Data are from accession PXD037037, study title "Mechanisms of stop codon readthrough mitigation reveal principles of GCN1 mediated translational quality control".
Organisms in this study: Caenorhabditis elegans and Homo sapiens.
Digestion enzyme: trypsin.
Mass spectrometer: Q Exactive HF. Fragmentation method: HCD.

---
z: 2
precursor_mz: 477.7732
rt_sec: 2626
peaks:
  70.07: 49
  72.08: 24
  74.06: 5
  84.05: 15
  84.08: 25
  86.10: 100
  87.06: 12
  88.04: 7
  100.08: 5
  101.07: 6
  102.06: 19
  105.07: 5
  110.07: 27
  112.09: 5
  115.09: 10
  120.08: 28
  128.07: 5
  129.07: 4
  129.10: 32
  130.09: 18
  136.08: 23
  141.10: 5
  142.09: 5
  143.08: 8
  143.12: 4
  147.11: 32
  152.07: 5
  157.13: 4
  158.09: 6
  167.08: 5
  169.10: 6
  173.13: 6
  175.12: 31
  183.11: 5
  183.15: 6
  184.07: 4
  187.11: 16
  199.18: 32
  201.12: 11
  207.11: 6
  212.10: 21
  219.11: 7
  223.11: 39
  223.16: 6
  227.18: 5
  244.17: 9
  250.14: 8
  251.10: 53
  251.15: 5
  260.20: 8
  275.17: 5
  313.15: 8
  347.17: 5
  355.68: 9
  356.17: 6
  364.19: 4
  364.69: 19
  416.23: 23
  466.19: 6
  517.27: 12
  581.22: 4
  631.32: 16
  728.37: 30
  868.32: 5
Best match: LIPNTPSGR (confidence 0.98)
Modified residues: none; Precursor mass error: +2.5 ppm; Matched intensity: 40%; Protein's organism: Caenorhabditis elegans; Measured neutral mass: 953.532 Da; Residues the ladder does not order: P6-G8
What each peak is:
y(1)	175.12
y(4)	416.23
y(5)	517.27
y(6)	631.32
y(7)	728.37
y(7)^2	364.69
b(2)	227.18
y(1)-NH3	158.09
y(5)-H2O^2	250.14
y(7)-H2O^2	355.68
y(7)-NH3^2	356.17
a(2)	199.18
int PNT	313.15
P immonium	70.07
T immonium	74.06
L/I immonium	86.10
N immonium	87.06
R-NH3 immonium	112.09